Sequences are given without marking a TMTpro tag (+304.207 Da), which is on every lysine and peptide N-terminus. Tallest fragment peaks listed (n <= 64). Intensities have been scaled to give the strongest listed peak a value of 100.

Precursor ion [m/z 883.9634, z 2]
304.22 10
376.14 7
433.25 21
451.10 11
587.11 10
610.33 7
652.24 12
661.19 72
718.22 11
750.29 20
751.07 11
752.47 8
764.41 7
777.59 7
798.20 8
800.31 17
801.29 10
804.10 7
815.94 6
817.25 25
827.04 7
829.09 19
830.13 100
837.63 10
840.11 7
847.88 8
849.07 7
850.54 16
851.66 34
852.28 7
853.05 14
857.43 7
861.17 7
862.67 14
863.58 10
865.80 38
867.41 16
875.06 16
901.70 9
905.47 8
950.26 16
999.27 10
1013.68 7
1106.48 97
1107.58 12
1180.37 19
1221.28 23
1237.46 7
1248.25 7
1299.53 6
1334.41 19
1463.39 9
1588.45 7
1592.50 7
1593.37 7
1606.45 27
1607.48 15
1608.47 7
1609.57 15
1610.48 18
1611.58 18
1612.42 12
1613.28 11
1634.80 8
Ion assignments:
- 304.22: y2
- 587.11: y5
- 750.29: y6
- 950.26: y8
- 1106.48: y10
- 1221.28: y11
- 661.19: b3
- 718.22: b4
- 817.25: b5
- 1180.37: b8
- 1237.46: b9
- 1463.39: b11
- 1592.50: b12
- 800.31: b5-NH3
- 999.27: b7-H2O
- 433.25: b1 or y3
- 1334.41: y12 or b10
- 875.06: prec-H2O++
- 801.29: b5-NH3 13C
- 1107.58: y10 13C
- 1593.37: b12 13C
Shortlist: {"QLDGVTVYGPEER": "99%"}
Chemical formula: C71[13C]7H124N18[15N]2O26
Calculated monoisotopic mass: 1765.9171 Da
Precursor mass error: -2.8 ppm
Cleavages seen: 9 of 12
Neutral mass: 1765.912 Da
Stretches of unproven order: Q1-L2, T6-V7, P10-E11

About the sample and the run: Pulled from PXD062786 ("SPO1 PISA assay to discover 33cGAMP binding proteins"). Species sampled: Bacillus phage SPO1. Experimental condition: material: phage-infected cell lysate; extract: soluble protein after heat treatment (PISA); multiplexed conditions: buffer control, 3′3′-cGAMP 200 µM, 3′3′-cGG 200 µM; heat gradient 48–58 °C. Digestion enzyme: trypsin. For these measurements the instrument was Orbitrap Eclipse and fragmentation was done by CID. The fragment scans are low resolution (about ±0.5 m/z).